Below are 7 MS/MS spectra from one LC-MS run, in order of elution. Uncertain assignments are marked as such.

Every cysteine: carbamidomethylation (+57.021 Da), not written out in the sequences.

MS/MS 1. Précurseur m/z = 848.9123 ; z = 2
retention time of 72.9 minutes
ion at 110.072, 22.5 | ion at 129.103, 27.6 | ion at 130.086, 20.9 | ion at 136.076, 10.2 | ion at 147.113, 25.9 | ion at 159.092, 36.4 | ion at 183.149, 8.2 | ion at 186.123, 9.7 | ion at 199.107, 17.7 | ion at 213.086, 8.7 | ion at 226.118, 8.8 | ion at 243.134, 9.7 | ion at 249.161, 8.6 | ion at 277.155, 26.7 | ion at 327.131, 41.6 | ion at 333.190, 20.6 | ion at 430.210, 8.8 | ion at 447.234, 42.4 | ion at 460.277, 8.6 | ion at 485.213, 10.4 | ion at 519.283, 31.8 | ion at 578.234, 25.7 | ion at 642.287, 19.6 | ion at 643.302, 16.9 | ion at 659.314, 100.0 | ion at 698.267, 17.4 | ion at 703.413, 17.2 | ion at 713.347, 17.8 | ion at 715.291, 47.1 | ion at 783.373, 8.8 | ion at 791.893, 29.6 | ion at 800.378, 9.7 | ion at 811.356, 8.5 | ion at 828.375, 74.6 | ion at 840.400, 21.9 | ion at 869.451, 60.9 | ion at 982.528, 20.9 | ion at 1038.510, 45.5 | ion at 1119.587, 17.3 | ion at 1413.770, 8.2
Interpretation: NGGPN[Deamidated]HHLPLPDNWK, probability 50%; alternatively N[Deamidated]GGPNHHLPLPDNWK, probability 25%
Explained peaks under the best match:
  110.072 H immonium
  129.103 y(1)-H2O
  130.086 y(1)-NH3
  147.113 y(1)
  159.092 W immonium
  213.086 internal PN[Deamidated]
  327.131 internal PDN
  333.190 y(2)
  430.210 y(3)-NH3
  447.234 y(3)
  578.234 b(6)
  642.287 y(5)-NH3
  659.314 y(5)
  698.267 b(7)-NH3
  715.291 b(7)
  783.373 y(14)-NH3²⁺
  791.893 y(14)²⁺
  800.378 a(8)
  811.356 b(8)-NH3
  828.375 b(8)
  840.400 p-NH3²⁺
  869.451 y(7)
  982.528 y(8)
  1038.510 b(10)
  1119.587 y(9)

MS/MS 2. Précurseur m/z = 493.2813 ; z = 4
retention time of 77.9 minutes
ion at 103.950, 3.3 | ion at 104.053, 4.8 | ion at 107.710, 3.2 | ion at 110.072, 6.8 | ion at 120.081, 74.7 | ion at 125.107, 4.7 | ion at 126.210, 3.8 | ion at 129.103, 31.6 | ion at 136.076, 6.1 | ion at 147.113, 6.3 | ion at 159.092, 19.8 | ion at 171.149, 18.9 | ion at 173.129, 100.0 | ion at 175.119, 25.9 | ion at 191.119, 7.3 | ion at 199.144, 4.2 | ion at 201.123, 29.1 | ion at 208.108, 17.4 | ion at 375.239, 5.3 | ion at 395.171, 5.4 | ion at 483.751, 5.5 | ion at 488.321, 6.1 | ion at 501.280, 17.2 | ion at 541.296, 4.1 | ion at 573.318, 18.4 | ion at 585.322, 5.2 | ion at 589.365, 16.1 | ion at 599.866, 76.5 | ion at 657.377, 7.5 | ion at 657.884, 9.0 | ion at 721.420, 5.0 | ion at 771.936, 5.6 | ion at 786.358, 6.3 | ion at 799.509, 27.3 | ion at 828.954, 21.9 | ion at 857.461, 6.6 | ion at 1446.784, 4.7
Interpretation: LSINTQN[Deamidated]KRDPLTITVR, probability 98%
Bond coverage: 11 of 16
Species: Bos taurus
Explained peaks:
  173.129 a(2)
  175.119 y(1)
  201.123 b(2)
  375.239 y(3)
  488.321 y(4)
  589.365 y(5)
  599.866 y(10)²⁺
  657.377 y(11)²⁺
  657.884 y(11)²⁺ iso1
  721.420 y(12)²⁺
  771.936 y(13)²⁺
  799.509 y(7)
  828.954 y(14)²⁺

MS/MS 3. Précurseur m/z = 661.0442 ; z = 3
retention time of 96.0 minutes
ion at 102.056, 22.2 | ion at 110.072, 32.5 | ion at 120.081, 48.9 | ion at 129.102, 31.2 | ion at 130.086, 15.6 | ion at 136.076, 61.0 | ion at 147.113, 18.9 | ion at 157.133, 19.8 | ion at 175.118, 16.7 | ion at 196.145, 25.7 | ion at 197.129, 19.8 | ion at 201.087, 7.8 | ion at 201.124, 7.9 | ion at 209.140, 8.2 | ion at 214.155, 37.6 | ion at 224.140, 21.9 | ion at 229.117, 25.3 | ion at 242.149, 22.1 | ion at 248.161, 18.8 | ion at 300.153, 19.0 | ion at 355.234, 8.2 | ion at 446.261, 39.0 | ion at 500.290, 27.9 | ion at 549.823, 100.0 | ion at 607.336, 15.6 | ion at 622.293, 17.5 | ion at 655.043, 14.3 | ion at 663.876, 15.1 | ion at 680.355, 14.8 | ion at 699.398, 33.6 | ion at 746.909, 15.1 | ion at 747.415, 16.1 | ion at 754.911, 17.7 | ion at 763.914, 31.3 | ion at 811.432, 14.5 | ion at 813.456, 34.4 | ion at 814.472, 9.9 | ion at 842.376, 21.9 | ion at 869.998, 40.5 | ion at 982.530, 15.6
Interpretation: QLLVEAIDVPAGTATLGRR at M+1, probability 99%
Bond coverage: 9 of 18
Species: Homo sapiens
Explained peaks:
  102.056 E immonium
  175.118 y(1)
  197.129 internal VP
  201.087 internal EA
  201.124 internal VE-CO
  214.155 a(2)
  224.140 b(2)-H2O
  229.117 internal VE
  242.149 b(2)
  300.153 internal VEA
  355.234 b(3)
  500.290 y(10)²⁺
  549.823 y(11)²⁺
  607.336 y(12)²⁺
  655.043 p-NH3³⁺
  663.876 y(13)²⁺
  699.398 y(14)²⁺
  754.911 y(15)-H2O²⁺
  763.914 y(15)²⁺
  813.456 y(16)²⁺
  869.998 y(17)²⁺
  982.530 y(10)-NH3

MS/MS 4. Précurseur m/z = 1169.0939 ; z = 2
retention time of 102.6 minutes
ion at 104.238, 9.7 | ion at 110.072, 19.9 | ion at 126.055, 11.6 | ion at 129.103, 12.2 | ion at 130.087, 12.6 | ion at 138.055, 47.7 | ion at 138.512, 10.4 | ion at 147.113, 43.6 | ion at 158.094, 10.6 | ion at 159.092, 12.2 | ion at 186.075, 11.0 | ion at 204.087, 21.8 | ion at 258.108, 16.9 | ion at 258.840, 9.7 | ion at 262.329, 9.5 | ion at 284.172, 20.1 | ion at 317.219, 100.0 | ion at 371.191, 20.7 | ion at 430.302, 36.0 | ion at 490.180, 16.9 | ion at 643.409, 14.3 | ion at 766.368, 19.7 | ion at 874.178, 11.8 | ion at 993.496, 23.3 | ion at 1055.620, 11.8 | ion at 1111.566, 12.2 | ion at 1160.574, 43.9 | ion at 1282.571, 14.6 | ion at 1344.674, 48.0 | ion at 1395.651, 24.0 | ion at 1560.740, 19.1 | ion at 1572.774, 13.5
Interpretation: N[Deamidated]GLLTEHNICEINGQNVIGLK, probability 90%
Bond coverage: 9 of 20
Species: Homo sapiens
Explained peaks:
  110.072 H immonium
  129.103 y(1)-H2O
  130.087 y(1)-NH3
  147.113 y(1)
  317.219 y(3)
  430.302 y(4)
  643.409 y(6)
  766.368 b(7)
  993.496 b(9)
  1055.620 y(10)
  1111.566 y(20)²⁺
  1160.574 p-NH3²⁺
  1282.571 b(11)
  1344.674 y(12)
  1395.651 b(12)

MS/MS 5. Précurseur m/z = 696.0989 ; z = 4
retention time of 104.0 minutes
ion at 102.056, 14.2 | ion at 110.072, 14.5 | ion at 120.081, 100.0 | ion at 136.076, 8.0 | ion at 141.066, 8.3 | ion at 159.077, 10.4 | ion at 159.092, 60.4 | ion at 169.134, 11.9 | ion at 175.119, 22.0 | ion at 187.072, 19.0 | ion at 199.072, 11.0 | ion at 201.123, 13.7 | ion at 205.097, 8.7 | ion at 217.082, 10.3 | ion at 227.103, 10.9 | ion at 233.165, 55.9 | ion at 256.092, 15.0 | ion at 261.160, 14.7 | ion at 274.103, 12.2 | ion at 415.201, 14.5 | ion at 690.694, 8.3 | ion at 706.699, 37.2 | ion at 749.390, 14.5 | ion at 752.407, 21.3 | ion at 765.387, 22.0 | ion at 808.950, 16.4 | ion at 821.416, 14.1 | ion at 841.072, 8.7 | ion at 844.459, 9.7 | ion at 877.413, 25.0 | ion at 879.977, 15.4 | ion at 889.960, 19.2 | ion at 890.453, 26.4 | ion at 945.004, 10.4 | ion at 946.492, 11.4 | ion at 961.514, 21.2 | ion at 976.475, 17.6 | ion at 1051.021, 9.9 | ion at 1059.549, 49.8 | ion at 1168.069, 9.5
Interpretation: IFGESEPEIHEQHWFWIGLNRR at M+1, probability 90%
Bond coverage: 6 of 21
Species: Homo sapiens
Explained peaks:
  102.056 E immonium
  110.072 H immonium
  120.081 F immonium
  159.077 internal GE-CO
  159.092 W immonium
  175.119 y(1)
  187.072 internal GE
  199.072 internal ES-H2O
  205.097 internal FG
  217.082 internal ES
  227.103 internal EP
  233.165 a(2)
  256.092 internal GES-H2O
  261.160 b(2)
  274.103 internal GES
  706.699 y(16)³⁺
  821.416 y(12)²⁺
  889.960 y(13)²⁺
  946.492 y(14)²⁺
  1051.021 y(16)-NH3²⁺
  1059.549 y(16)²⁺

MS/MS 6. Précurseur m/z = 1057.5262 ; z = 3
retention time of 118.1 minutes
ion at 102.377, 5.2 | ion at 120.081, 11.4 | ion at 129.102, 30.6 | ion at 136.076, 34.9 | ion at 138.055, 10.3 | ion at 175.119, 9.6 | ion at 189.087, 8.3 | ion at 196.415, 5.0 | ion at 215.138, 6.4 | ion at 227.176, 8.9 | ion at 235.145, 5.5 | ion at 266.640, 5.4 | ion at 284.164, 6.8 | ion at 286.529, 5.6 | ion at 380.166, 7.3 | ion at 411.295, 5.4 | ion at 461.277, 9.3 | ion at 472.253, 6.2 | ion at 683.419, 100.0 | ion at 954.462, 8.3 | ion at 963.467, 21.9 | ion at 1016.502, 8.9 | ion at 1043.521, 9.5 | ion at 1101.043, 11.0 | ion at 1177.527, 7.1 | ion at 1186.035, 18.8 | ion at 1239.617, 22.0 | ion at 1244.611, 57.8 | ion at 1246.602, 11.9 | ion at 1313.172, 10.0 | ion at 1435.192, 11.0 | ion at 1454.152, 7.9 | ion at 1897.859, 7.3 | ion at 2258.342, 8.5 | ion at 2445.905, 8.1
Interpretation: TSLEDFYLDEERTVKVPMMSDPQAVLR at M+1, probability 60%
Explained peaks:
  120.081 F immonium
  136.076 Y immonium
  175.119 y(1)
  189.087 b(2)
  284.164 b(3)-H2O
  683.419 y(6)
  954.462 b(16)-H2O²⁺
  963.467 b(16)²⁺
  1016.502 y(9)
  1101.043 y(19)²⁺
  1244.611 y(11)

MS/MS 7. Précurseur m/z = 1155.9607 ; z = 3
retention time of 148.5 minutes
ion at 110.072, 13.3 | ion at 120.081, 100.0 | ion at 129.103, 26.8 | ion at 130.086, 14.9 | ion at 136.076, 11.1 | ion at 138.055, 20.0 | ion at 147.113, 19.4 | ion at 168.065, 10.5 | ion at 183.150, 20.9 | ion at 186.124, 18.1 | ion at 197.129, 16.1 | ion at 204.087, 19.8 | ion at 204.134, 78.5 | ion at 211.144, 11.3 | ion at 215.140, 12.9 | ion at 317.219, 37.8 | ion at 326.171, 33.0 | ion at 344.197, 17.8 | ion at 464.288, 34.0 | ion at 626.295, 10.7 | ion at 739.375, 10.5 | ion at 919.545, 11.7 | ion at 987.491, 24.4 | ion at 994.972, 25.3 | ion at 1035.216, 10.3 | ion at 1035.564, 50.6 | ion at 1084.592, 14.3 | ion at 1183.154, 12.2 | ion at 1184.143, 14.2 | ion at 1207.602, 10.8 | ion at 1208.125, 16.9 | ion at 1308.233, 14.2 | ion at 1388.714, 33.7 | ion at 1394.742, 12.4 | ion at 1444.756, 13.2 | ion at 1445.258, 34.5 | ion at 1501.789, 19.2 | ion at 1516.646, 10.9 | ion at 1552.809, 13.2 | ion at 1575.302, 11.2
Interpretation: LTFPLDYHLNQPFIFVLRDTDTGALLFIGK at M+1, probability 85%
Bond coverage: 9 of 29
Explained peaks:
  110.072 H immonium
  120.081 F immonium
  129.103 y(1)-H2O
  130.086 y(1)-NH3
  136.076 Y immonium
  147.113 y(1)
  183.150 internal PL-CO
  186.124 y(2)-H2O
  197.129 b(2)-H2O
  204.134 y(2)
  211.144 internal PL
  215.140 b(2)
  317.219 y(3)
  326.171 internal PLD
  344.197 b(3)-H2O
  464.288 y(4)
  626.295 internal PLDYH
  739.375 internal PLDYHL
  987.491 b(8)
  1183.154 y(21)²⁺
  1308.233 y(23)²⁺
  1444.756 b(25)²⁺
  1445.258 b(25)²⁺ iso1

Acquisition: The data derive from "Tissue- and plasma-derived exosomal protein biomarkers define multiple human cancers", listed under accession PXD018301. Species in the dataset: Homo sapiens and Mus musculus. Exosomes from conditioned media were isolated by sequential centrifugation and 100,000 xg ultracentrifugation; proteins were reduced, alkylated, and digested with LysC/trypsin, desalted on C18, and analysed by nano-LC-MS/MS on Q Exactive instruments. Proteins were proteolysed with trypsin. These are HCD spectra.